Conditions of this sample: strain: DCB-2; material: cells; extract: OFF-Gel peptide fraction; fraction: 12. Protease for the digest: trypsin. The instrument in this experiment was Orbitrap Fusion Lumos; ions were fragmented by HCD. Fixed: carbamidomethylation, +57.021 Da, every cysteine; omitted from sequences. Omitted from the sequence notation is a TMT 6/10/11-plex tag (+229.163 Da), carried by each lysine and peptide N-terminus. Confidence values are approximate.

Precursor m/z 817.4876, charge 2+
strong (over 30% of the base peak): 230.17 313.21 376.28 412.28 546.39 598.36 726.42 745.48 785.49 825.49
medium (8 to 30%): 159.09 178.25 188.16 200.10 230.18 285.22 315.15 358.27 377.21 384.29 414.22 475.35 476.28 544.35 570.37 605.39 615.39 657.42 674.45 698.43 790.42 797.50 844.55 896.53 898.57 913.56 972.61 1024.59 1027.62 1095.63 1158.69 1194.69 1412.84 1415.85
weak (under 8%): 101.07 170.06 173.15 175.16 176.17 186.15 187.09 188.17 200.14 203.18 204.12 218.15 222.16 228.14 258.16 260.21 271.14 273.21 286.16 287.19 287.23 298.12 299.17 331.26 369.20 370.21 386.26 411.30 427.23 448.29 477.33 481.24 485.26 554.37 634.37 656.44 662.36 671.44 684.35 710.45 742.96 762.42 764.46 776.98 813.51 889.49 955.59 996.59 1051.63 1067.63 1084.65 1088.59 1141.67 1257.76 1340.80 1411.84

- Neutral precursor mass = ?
  The value is 1632.961 Da, the product of (m/z − 1.00728) and 2.

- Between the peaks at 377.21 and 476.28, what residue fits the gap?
  The gap equals 99.07 and corresponds to valine (V), which has a residue mass of 99.07.

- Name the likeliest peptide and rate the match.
  M(+15.99)VWQVAQAVK
Assignment confidence: 0.99

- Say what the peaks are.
  376.28: y1+ | 475.35: y2+ | 546.39: y3+ | 674.45: y4+ | 745.48: y5+ | 844.55: y6+ | 972.61: y7+ | 1158.69: y8+ | 1257.76: y9+ | 377.21: b1+ | 476.28: b2+ | 662.36: b3+ | 790.42: b4+ | 889.49: b5+ | 1088.59: b7+ | 358.27: y1-H2O+ | 656.44: y4-H2O+ | 657.42: y4-NH3+ | 955.59: y7-NH3+ | 1141.67: y8-NH3+ | 412.28: b2-CH4SO+ | 598.36: b3-CH4SO+ | 726.42: b4-CH4SO+ | 825.49: b5-CH4SO+ | 896.53: b6-CH4SO+ | 1024.59: b7-CH4SO+ | 1095.63: b8-CH4SO+ | 1194.69: b9-CH4SO+ | 448.29: a2+ | 634.37: a3+ | 762.42: a4+ | 785.49: prec-CH4SO++ | 271.14: int(AQA) | 299.17: int(QVA) | 370.21: int(VAQA) | 414.22: int(VWQ) | 427.23: int(QVAQ) | 485.26: int(WQVA) | 101.07: immonium Q | 159.09: immonium W | 230.17: intact tag

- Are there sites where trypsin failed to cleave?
  The peptide contains none.

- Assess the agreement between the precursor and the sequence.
  The m/z should be 817.4786 in theory, so the error is +11.0 ppm.

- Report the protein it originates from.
  Dihydroorotate dehydrogenase (pyrD, B8FT08), residues 239 to 248.